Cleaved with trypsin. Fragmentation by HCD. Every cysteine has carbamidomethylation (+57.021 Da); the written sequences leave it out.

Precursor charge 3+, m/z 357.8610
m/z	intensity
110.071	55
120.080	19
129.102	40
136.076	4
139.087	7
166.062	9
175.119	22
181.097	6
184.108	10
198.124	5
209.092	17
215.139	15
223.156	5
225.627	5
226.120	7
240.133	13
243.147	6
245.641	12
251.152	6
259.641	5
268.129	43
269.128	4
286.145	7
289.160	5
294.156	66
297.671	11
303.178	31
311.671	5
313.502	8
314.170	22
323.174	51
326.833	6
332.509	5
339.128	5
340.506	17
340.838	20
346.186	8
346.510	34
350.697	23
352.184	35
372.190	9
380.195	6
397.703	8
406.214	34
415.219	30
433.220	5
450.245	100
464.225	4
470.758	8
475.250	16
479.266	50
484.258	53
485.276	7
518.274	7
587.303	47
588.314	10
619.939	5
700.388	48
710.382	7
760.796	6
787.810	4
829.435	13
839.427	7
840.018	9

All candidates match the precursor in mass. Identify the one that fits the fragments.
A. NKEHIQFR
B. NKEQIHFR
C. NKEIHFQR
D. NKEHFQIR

The answer is C. Count of matched b and y ions: 11 for A, 8 for B, 15 for C and 8 for D.

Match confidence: high
Fragment matches:
ion	m/z
H immonium	110.071
F immonium	120.080
y1	175.119
internal-IH-CO	223.156
y3²⁺	225.627
b2-NH3	226.120
b2	243.147
internal-IH	251.152
y4²⁺	294.156
y2	303.178
b5²⁺	311.671
y5²⁺	350.697
prec-NH3³⁺	352.184
b3	372.190
internal-EIH	380.195
y6-H2O²⁺	406.214
y6²⁺	415.219
y3-NH3	433.220
y3	450.245
y7-NH3²⁺	470.758
y7²⁺	479.266
b4	485.276
y4	587.303
y5	700.388
y6	829.435